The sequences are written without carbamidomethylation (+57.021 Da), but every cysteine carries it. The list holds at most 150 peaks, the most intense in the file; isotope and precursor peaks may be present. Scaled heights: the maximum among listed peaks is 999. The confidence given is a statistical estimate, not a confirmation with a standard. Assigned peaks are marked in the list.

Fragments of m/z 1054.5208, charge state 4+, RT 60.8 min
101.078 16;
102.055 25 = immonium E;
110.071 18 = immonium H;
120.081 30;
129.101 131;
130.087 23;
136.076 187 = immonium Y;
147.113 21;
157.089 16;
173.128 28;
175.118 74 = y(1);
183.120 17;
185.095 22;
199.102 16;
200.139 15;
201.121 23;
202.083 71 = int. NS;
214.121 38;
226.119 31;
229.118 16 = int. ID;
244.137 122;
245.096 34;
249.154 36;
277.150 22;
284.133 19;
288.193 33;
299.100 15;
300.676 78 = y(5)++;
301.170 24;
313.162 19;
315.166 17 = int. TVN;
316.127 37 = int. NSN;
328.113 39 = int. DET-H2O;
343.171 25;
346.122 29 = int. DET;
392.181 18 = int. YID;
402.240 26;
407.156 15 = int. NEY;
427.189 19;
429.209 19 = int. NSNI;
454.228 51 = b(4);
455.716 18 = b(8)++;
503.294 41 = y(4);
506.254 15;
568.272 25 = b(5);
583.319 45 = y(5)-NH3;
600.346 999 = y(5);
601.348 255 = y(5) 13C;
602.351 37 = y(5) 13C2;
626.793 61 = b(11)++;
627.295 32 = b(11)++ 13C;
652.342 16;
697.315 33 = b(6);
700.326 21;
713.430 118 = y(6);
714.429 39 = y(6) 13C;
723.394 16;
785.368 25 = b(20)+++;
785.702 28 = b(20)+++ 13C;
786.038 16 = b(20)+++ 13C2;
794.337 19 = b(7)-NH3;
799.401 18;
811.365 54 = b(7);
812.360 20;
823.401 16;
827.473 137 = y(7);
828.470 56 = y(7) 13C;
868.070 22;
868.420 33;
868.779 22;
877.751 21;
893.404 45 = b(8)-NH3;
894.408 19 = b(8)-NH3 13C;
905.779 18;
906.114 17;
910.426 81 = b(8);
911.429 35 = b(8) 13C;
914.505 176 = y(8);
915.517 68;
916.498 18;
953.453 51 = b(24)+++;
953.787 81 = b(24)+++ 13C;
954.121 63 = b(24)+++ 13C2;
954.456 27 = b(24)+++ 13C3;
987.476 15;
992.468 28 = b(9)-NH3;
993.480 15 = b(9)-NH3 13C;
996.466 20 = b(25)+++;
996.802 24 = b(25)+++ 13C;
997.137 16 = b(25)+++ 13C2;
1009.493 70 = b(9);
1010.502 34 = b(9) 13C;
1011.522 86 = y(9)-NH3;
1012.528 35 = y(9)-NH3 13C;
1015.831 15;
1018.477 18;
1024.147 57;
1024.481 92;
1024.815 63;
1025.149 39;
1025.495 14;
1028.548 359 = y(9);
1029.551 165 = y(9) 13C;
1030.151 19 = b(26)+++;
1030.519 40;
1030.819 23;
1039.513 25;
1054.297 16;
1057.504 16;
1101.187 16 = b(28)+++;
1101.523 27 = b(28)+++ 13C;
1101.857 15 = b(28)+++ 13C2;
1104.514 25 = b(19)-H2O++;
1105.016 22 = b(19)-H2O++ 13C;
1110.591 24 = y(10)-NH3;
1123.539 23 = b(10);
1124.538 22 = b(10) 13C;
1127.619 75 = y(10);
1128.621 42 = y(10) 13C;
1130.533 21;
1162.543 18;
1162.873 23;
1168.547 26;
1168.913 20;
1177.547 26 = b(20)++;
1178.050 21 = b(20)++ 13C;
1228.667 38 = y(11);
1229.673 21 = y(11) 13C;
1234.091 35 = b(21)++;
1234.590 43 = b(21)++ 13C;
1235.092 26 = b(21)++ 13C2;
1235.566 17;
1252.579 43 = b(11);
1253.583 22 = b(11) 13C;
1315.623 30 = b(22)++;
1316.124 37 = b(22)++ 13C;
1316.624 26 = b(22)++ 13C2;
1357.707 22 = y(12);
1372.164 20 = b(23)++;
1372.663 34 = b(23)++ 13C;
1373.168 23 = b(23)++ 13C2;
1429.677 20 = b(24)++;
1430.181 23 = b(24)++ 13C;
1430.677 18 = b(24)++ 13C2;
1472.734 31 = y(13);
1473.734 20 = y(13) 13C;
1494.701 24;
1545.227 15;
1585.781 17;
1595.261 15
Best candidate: [-17.0265]-QVKDNENVVNEYSSELEKHQLYIDETVNSNIPTNLR
Reliability: 99%
Monoisotopic mass: 4214.0404 Da | Mass error: +3.3 ppm | Intensity explained: 74% | Cleavages seen: 22 of 35 | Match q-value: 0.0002 | Source protein: Fibrinogen beta chain (FGB, P02675) | Protein's organism: Homo sapiens | Measured neutral mass: 4214.054 Da | Order not shown by the fragments: Q1-D4, Y12-Q20, T33-L35

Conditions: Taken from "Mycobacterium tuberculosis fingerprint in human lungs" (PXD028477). Organisms in this study: Homo sapiens and Mycobacterium tuberculosis H37Rv. Sample details: material: exhaled breath condensate; extract: total protein, trypsin digest. Proteins were subjected to digestion with trypsin. Instrument used: Q Exactive HF-X.